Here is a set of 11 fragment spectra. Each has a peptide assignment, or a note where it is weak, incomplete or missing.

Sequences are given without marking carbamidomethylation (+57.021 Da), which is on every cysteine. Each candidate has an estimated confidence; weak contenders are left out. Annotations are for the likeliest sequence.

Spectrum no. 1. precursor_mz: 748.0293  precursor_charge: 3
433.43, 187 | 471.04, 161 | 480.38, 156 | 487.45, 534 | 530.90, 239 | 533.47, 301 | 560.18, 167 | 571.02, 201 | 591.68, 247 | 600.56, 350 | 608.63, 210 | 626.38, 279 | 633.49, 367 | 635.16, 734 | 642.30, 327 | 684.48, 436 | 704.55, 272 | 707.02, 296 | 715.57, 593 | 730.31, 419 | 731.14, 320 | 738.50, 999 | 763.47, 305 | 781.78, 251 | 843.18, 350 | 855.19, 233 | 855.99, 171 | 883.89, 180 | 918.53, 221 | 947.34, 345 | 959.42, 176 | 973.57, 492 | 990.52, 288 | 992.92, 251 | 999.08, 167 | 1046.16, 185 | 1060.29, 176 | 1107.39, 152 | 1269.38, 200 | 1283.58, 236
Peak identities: 533.47 -> y5, 763.47 -> y7 +TE, 973.57 -> y9 +PI, 487.45 -> y9^2, 530.90 -> y10^2 +S, 947.34 -> y19^2, 560.18 -> b7, 471.04 -> b11^2, 591.68 -> b13^2 +EL, 635.16 -> b14^2 +S, 883.89 -> b19^2, 999.08 -> b21^2 +SE[Methyl], 626.38 -> b14-H2O^2, 918.53 -> b20-H2O^2
Hits:
#1 HGGPGPGGPEPELSPITEGSE[Methyl]AR	85%
#2 something else	15%
Precursor mass error: -0.1 ppm
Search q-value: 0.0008
Precursor neutral mass: 2241.066 Da
Order taken from the database: H1-P4, G5-G7, G8-P11, E12-L13, P15-I16, T17-E18, S20-E21, A22-R23

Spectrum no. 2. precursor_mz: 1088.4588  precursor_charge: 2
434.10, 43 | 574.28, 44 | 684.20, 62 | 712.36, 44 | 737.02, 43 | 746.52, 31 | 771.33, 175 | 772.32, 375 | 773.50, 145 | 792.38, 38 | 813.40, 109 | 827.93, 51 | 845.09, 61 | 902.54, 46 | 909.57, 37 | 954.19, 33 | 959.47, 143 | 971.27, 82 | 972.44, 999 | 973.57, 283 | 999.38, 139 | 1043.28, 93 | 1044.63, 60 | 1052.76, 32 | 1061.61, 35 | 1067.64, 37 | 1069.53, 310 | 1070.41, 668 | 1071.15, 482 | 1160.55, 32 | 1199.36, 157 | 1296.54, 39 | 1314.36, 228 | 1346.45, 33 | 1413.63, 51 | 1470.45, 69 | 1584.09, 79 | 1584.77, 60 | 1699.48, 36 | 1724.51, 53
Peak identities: 434.10 -> y4, 712.36 -> y6 +YD, 813.40 -> y7 +T, 999.38 -> y8 +W, 1199.36 -> y10 +GE[Methyl], 1314.36 -> y11 +D, 1413.63 -> y12 +V, 1470.45 -> y13 +G, 1584.77 -> y14 +N, 1699.48 -> y15 +D, 1296.54 -> y11-H2O, 574.28 -> b5-H2O, 845.09 -> b8-NH3, 959.47 -> b9-H2O, 1160.55 -> b11-NH3, 1346.45 -> b12-NH3, 1724.51 -> b15-H2O
Hits:
#1 QYANDNGVDGE[Methyl]WTYDDATK	85%
#2 something else	15%
Precursor mass error: +0.1 ppm
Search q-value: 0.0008
Precursor neutral mass: 2174.903 Da
Order taken from the database: Q1-N4, G10-E11, Y14-D15, D16-K19

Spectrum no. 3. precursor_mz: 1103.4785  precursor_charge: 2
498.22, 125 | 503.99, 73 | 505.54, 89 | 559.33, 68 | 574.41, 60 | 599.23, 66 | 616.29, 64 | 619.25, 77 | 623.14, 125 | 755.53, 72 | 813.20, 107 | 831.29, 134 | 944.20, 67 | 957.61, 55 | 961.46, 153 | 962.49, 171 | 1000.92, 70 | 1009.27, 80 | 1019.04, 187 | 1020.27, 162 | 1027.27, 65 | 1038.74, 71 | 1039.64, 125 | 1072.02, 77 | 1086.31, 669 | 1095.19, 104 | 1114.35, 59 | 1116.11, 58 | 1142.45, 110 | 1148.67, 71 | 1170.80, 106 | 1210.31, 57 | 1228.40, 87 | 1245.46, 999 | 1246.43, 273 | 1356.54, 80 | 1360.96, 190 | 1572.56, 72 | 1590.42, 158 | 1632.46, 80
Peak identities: 619.25 -> y5, 962.49 -> y9, 1148.67 -> y11 +EG, 1245.46 -> y12 +P, 623.14 -> y12^2, 1590.42 -> y15 +SE[Methyl]D, 616.29 -> b6, 961.46 -> b9 +SE[Methyl]D, 831.29 -> y7-NH3, 1228.40 -> y12-NH3, 1572.56 -> y15-H2O, 599.23 -> b6-NH3, 1246.43 -> y12+i
Hits:
#1 TSSLNLSE[Methyl]DPEGGGDNNDSQR	35%
#2 something else	65%
Precursor neutral mass: 2204.942 Da

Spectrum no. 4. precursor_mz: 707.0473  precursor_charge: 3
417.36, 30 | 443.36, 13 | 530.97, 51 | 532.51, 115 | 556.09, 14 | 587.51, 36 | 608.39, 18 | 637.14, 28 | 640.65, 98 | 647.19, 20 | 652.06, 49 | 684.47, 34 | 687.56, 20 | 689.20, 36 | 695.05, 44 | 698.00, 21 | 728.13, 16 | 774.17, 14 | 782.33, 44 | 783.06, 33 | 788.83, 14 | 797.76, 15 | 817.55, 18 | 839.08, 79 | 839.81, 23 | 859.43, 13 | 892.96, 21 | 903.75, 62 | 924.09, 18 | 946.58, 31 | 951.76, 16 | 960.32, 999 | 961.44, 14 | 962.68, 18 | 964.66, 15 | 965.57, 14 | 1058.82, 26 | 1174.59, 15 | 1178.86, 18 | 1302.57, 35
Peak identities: 417.36 -> y3 +E[Methyl]VR, 532.51 -> y4 +D, 587.51 -> y10^2, 637.14 -> y11^2 +V, 782.33 -> y13^2 +QY, 839.08 -> y14^2 +L, 903.75 -> y15^2 +E, 960.32 -> y16^2 +L, 640.65 -> y16^3, 684.47 -> b6, 946.58 -> b8 +YV, 652.06 -> b11^2 +LDK
Hits:
#1 TVLELQYVLDKLGDDE[Methyl]VR	75%
#2 TVLELQYVLDKLGDD[Methyl]EVR	10%
#3 something else	15%
Precursor neutral mass: 2118.120 Da

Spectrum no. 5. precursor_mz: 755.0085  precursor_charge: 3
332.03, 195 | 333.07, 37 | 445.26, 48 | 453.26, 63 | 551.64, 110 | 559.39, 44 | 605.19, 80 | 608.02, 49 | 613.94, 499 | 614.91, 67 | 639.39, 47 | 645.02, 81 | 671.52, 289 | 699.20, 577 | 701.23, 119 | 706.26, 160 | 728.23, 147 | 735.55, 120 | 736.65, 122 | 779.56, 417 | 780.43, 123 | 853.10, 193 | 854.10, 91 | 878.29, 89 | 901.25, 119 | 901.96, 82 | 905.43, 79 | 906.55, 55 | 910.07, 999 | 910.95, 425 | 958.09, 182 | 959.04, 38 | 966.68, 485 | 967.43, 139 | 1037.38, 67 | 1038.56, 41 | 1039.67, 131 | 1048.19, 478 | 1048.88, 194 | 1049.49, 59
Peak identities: 453.26 -> y8^2, 613.94 -> y11^2 +PSH, 671.52 -> y12^2 +D, 779.56 -> y14^2 +SE, 901.96 -> y16^2 +NM, 639.39 -> y17^3 +L, 706.26 -> b6, 1037.38 -> b9 +SED, 728.23 -> b13^2, 1038.56 -> b9+i
Hits:
#1 [Acetyl]-AAYLNMSEDPSHPSM[Oxidation]ALNTR	35%
#2 something else	65%
Precursor neutral mass: 2262.004 Da

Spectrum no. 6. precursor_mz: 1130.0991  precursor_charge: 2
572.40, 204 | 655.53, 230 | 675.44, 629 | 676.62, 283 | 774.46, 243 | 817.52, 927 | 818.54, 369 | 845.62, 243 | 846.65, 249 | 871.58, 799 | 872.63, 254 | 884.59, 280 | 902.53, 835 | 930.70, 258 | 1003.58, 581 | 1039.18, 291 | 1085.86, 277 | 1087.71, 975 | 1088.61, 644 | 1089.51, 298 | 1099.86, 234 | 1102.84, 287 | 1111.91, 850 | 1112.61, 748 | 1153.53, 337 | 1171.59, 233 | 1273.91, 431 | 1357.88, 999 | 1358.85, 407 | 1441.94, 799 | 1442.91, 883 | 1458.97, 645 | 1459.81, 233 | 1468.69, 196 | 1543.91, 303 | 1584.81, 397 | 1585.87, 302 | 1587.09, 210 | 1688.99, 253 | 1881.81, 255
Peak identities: 675.44 -> y7, 774.46 -> y8 +V, 845.62 -> y9 +A, 1003.58 -> y11 +SA, 1102.84 -> y12 +V, 1584.81 -> b16, 1171.59 -> y13-H2O, 1468.69 -> b15-NH3, 1881.81 -> b20-NH3, 676.62 -> y7+i, 1585.87 -> b16+i
Hits:
#1 [Delta:H(2)C(2)]-ADIVMTQTPSSVSAAVGGTVTIK	35%
#2 something else	65%
Precursor neutral mass: 2258.184 Da

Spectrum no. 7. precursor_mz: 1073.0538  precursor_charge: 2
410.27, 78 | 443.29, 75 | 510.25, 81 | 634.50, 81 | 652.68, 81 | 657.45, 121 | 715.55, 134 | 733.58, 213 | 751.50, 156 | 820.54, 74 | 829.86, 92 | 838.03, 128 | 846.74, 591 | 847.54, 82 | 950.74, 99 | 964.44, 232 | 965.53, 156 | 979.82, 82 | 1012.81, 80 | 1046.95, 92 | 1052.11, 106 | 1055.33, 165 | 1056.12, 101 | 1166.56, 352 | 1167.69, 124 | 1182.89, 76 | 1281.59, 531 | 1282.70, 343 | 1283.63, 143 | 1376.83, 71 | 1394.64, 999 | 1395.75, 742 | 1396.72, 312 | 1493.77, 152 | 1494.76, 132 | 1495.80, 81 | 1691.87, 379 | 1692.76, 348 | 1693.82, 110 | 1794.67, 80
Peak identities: no assignments
Hits: no reliable match
Precursor neutral mass: 2144.093 Da

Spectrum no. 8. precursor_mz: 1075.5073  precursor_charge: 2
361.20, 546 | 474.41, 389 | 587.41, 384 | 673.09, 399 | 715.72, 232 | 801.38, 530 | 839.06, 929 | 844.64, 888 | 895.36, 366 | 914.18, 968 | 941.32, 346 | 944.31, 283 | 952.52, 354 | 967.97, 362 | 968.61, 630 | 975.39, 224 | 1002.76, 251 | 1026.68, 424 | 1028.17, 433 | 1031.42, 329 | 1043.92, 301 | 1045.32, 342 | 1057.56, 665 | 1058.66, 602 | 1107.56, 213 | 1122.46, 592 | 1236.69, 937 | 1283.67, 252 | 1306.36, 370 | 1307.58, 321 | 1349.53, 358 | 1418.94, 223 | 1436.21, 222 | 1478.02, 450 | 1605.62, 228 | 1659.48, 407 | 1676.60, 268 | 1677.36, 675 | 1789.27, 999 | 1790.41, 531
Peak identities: 361.20 -> y3 +DVK, 474.41 -> y4 +L, 587.41 -> y5 +L, 715.72 -> y6 +Q, 844.64 -> y7 +E, 1122.46 -> y9 +DY, 1236.69 -> y10 +N, 1349.53 -> y11 +L, 1478.02 -> y12 +Q, 1605.62 -> y13 +Q, 941.32 -> y15^2 +M[Oxidation]Q, 673.09 -> b5, 801.38 -> b6 +Q, 914.18 -> b7 +L, 1306.36 -> b10 +NDY, 1676.60 -> b13 +EQL
Hits:
#1 [Delta:H(2)C(2)]-DQM[Oxidation]QQQLNDYEQLLDVK	35%
#2 something else	65%
Precursor neutral mass: 2149.000 Da

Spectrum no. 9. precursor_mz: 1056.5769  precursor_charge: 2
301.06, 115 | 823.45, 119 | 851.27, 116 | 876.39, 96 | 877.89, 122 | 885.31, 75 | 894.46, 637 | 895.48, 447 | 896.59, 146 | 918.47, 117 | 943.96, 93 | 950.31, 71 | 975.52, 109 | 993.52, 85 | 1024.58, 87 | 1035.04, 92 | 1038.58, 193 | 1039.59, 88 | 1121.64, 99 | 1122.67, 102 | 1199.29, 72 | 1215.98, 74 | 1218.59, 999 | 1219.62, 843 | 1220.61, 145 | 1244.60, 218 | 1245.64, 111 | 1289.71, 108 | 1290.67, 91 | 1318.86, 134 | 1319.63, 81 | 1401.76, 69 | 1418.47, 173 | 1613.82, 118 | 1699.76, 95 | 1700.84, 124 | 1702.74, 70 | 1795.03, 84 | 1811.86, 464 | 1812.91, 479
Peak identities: 301.06 -> y3 +PGK, 1024.58 -> y11, 1121.64 -> y12 +P, 1218.59 -> y13 +P, 1289.71 -> y14 +A, 1613.82 -> y17 +PVQ, 1700.84 -> y18 +S, 851.27 -> y18^2, 943.96 -> y20^2 +SV, 823.45 -> b8, 894.46 -> b9 +A, 1811.86 -> b19, 876.39 -> b9-H2O, 1795.03 -> b19-NH3, 895.48 -> b9+i, 1219.62 -> y13+i, 1290.67 -> y14+i, 1812.91 -> b19+i
Hits:
#1 [Delta:H(2)C(2)]-AQSVSPVQAPPPGGSAQLLPGK	35%
#2 something else	65%
Precursor neutral mass: 2111.139 Da

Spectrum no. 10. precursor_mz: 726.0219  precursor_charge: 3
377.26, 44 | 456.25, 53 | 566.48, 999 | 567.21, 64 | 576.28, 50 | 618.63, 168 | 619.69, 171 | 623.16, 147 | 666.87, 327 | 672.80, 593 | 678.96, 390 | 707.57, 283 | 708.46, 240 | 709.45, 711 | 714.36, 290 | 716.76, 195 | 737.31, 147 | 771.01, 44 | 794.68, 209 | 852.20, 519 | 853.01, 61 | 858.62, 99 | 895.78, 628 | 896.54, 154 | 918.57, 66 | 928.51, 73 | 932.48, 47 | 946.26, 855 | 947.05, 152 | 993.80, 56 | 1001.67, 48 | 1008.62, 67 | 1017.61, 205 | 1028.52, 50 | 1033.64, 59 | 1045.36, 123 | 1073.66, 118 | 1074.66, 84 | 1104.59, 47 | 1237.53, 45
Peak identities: 566.48 -> y10^2, 623.16 -> y11^2 +I, 737.31 -> y13^2 +DL, 794.68 -> y14^2 +D, 852.20 -> y15^2 +D, 895.78 -> y16^2 +S, 946.26 -> y17^2 +T, 1017.61 -> y18^2 +E[Methyl], 678.96 -> y18^3, 932.48 -> b9, 1045.36 -> b10 +I, 1001.67 -> b19^2, 1008.62 -> y18-H2O^2, 456.25 -> b5-H2O
Hits:
#1 AAE[Methyl]TSDDDLIPFGDRPTVSR	90%
Precursor mass error: -0.2 ppm
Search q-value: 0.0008
Precursor neutral mass: 2175.044 Da
Order taken from the database: D8-L9, P11-S19

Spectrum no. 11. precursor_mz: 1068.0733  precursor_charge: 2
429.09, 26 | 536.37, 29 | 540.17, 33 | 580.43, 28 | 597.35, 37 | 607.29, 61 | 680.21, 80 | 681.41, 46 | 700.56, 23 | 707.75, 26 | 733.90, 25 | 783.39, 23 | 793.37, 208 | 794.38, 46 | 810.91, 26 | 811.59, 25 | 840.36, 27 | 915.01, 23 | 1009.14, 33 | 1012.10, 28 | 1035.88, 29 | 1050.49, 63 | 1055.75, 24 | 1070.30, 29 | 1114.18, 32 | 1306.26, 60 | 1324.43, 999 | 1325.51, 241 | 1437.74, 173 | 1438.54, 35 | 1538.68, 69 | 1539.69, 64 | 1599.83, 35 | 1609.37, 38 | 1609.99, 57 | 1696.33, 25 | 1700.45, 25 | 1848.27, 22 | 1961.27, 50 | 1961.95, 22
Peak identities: 536.37 -> y4, 607.29 -> y5 +A, 1324.43 -> y11, 1437.74 -> y12 +L, 1538.68 -> y13 +T, 1609.99 -> y14 +A, 597.35 -> b6, 811.59 -> b8 +TL, 1599.83 -> b15, 1961.27 -> b18 +TFL, 1961.95 -> y18-H2O, 680.21 -> b7-H2O, 793.37 -> b8-H2O, 783.39 -> a8, 794.38 -> b8-H2O+i, 1325.51 -> y11+i, 1539.69 -> y13+i
Hits:
#1 [Acetyl]-LIGLSATLPNYEDVATFLR	70%
#2 something else	30%
Precursor neutral mass: 2134.132 Da

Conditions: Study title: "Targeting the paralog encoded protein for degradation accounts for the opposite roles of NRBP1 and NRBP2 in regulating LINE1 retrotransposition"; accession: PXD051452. Sample species: Homo sapiens. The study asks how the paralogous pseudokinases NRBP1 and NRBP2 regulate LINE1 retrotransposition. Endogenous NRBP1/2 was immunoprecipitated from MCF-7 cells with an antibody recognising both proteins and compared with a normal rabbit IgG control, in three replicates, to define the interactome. CHAPS lysis, anti-NRBP1/2 or IgG immunoprecipitation on Protein G Dynabeads, 4–12% Bis-Tris gel, in-gel trypsin digestion; nanoLC C18 on LTQ Orbitrap XL (TOP5) or Orbitrap Elite (TOP25), data-dependent acquisition. The peptides come from proteins digested with trypsin. Low-resolution MS/MS; allow 0.5 m/z on fragment masses.